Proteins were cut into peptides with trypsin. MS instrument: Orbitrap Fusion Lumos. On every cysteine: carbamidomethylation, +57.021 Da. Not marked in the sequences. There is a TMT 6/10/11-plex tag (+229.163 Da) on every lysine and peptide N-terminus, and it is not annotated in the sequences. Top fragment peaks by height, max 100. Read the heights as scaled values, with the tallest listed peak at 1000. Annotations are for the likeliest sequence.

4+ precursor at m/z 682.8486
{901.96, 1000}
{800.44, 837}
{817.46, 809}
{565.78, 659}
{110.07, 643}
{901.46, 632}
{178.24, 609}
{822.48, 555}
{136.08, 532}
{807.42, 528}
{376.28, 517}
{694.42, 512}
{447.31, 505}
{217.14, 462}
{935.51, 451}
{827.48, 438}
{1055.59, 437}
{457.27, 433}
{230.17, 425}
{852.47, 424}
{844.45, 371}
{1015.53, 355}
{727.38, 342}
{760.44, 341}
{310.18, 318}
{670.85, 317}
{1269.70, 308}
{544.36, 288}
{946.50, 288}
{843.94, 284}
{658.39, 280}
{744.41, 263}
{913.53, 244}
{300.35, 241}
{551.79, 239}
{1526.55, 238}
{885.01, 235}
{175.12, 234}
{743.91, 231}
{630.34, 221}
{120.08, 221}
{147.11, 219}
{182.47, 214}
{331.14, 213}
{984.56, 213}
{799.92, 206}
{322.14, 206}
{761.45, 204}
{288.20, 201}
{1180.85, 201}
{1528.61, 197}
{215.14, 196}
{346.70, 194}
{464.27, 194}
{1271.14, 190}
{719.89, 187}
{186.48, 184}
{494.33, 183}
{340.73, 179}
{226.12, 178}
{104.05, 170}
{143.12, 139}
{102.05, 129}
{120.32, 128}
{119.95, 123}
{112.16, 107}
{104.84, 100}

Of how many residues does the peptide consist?
A total of 21 residues.

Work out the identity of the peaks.
- 175.12: y1+ +R
- 288.20: y2+ +L
- 658.39: y5+ +QEL
- 852.47: y7+ +GH
- 1015.53: y8+ +Y
- 799.92: y13++
- 464.27: b2+ +AY
- 807.42: b5+ +QSQ
- 565.78: b8++ +HGE
- 670.85: b10++ +PL
- 727.38: b11++ +L
- 102.05: imm E
- 104.05: imm M
- 110.07: imm H
- 136.08: imm Y
- 230.17: cleaved tag

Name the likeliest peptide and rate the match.
AYQSQHGEPLLMEYGHQELLR
Probability: 99%
Alternatives: none

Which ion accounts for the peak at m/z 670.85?
m/z 670.85 is labelled b10++, which refers to the first 10 residues (AYQSQHGEPL), charge 2+.

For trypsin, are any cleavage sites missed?
No, none.

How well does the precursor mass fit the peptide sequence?
The error is +0.4 ppm, given a calculated m/z of 682.8483.

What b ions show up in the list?
b2, b5, b8, b10 and b11.